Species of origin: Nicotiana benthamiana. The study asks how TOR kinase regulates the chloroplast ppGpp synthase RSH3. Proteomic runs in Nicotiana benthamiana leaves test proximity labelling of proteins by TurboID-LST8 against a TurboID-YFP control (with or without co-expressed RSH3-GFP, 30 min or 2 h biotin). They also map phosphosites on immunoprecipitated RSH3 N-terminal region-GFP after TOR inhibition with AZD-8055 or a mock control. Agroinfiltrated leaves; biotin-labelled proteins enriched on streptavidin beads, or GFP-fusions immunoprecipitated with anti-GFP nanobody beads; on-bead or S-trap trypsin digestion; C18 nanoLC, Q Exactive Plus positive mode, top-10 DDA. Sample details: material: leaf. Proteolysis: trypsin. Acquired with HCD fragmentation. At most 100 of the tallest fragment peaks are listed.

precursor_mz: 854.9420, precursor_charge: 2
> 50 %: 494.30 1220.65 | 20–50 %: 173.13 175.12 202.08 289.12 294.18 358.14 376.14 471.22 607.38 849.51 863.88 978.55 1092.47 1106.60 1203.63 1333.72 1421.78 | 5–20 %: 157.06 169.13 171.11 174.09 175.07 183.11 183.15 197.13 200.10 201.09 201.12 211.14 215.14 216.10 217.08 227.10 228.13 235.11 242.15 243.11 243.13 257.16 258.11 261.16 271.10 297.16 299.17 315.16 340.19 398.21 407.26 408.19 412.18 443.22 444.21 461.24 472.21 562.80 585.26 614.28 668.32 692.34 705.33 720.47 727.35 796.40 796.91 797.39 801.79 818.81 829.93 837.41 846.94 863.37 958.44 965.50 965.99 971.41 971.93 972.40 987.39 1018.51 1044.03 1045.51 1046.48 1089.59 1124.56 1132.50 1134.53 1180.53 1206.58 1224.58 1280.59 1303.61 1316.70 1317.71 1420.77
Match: SSNSLNQEEIISLFK - near certain, 99%
Modifications: none | Mass error: +0.9 ppm | Matched intensity: 55% | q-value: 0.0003 | Observed mass: 1707.869 Da | Order not shown by the fragments: F14-K15
Identified fragments: 157.06 = b2-H2O; 173.13 = int. SL-CO; 174.09 = int. SN-CO; 175.07 = b2; 183.11 = int. SL-H2O; 201.12 = int. SL; 202.08 = int. SN; 215.14 = int. EI-CO; 228.13 = int. LN; 243.11 = int. NQ; 243.13 = int. EI; 258.11 = int. QE; 271.10 = b3-H2O; 289.12 = b3; 294.18 = y2; 297.16 = int. NSL-H2O; 315.16 = int. NSL; 358.14 = b4-H2O; 376.14 = b4; 407.26 = y3; 443.22 = int. SLNQ; 471.22 = b5-H2O; 472.21 = b5-NH3; 494.30 = y4; 585.26 = b6-H2O; 607.38 = y5; 720.47 = y6; 849.51 = y7; 971.41 = b9-H2O; 972.40 = b9-NH3; 978.55 = y8; 1089.59 = y9-NH3; 1106.60 = y9; 1203.63 = y10-NH3; 1220.65 = y10; 1316.70 = y11-NH3; 1317.71 = y11-NH3 isotope; 1333.72 = y11; 1420.77 = y12; 1421.78 = y12 isotope